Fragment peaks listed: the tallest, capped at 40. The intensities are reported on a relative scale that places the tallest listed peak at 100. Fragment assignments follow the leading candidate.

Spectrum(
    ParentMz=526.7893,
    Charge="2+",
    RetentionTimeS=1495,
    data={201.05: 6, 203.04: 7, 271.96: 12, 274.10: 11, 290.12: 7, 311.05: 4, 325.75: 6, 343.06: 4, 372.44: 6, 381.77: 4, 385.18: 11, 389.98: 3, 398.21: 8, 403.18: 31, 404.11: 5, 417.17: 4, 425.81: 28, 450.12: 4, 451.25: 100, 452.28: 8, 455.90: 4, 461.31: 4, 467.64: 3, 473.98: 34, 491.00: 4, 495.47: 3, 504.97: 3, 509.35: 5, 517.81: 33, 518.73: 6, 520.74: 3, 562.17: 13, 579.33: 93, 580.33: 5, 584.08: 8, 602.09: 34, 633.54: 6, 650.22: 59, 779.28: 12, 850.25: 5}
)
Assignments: y1+ +K(tmtpro) at 451.25; y2+ +Q at 579.33; y3+ +A at 650.22; y4+ +E at 779.28; y5+ +A at 850.25; y5++ at 425.81; y6++ +A at 461.31; b2+ +MA at 203.04; b3+ +A at 274.10; b4+ +E at 403.18; b5+ +A at 473.98; b6+ +Q at 602.09; y2-NH3+ at 562.17; b4-H2O+ at 385.18; b6-H2O+ at 584.08; parent-H2O++ at 517.81; b4+ 13C at 404.11; y1+ 13C at 452.28; y2+ 13C at 580.33
Rank 1: MAAEAQK(tmtpro) (0.99)
Calculated mass: 1051.5657 Da
Mass error: -1.5 ppm
Share of listed intensity explained: 82%
Bond coverage: 6 of 6
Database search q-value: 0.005
Measured neutral mass: 1051.564 Da

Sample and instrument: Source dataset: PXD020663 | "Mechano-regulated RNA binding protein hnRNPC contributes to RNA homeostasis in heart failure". Derived from Homo sapiens. Enzyme: trypsin. Instrument: Orbitrap Fusion Lumos, CID. The fragment scans are low resolution (about ±0.5 m/z).